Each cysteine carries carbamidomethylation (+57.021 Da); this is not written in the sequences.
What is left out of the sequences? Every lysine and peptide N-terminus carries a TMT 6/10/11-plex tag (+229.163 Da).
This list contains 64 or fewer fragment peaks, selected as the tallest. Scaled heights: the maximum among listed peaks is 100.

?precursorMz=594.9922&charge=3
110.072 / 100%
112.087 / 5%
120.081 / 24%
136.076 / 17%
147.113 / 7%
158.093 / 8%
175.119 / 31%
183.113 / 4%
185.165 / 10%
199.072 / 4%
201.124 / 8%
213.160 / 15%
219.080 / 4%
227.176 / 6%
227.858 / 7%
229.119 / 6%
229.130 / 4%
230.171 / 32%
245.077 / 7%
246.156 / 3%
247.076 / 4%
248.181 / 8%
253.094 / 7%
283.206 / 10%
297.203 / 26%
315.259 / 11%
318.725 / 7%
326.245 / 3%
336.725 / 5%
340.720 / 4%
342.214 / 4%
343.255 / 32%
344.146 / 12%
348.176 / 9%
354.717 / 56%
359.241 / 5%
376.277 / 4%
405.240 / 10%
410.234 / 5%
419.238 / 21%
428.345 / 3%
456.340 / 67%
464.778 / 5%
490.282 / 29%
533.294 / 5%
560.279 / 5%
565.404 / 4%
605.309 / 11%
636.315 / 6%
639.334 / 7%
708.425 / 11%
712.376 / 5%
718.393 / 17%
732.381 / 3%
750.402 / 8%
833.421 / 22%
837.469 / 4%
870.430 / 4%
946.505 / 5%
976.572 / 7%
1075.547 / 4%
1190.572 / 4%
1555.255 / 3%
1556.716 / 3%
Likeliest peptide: ILHDEIDLDMLAR 0.99
Mods: only the fixed ones; Chemical formula: C75[13C]4H132N19[15N]O24S; Calculated mass: 1781.9549 Da; Precursor error: -0.1 ppm; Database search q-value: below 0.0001; Observed mass: 1781.955 Da
Marked peaks: 110.07 (H immonium); 112.09 (R-NH3 immonium); 158.09 (y(1)-NH3); 175.12 (y(1)); 201.12 (internal ID-CO); 219.08 (internal DM-CO); 229.12 (internal ID); 229.13 (y(2)-NH3); 230.17 (cleaved tag); 245.08 (internal DE); 246.16 (y(2)); 247.08 (internal DM); 253.09 (internal HD); 297.20 (b(3)(2+)); 315.26 (a(1)); 342.21 (y(3)-NH3); 343.26 (b(1)); 344.15 (internal DLD); 354.72 (b(4)(2+)); 359.24 (y(3)); 410.23 (b(5)-H2O(2+)); 419.24 (b(5)(2+)); 428.35 (a(2)); 456.34 (b(2)); 490.28 (y(4)); 533.29 (b(7)(2+)); 565.40 (a(3)); 605.31 (y(5)); 708.43 (b(4)); 718.39 (y(6)); 833.42 (y(7)); 837.47 (b(5)); 946.51 (y(8)); 1075.55 (y(9)); 1190.57 (y(10))

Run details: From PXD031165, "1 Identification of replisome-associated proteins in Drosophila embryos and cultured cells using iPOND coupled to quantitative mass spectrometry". Sample organism: Drosophila melanogaster. iPOND (isolation of proteins on nascent DNA) coupled to TMT quantitative proteomics was used to identify replication fork-associated proteins in post-MZT Drosophila embryos and cultured S2 cells. EdU pulse-labelled samples were compared with thymidine chase controls across biological replicates multiplexed in one TMT experiment per system. The protein sample was treated with trypsin for digestion. Spectra were acquired by HCD fragmentation.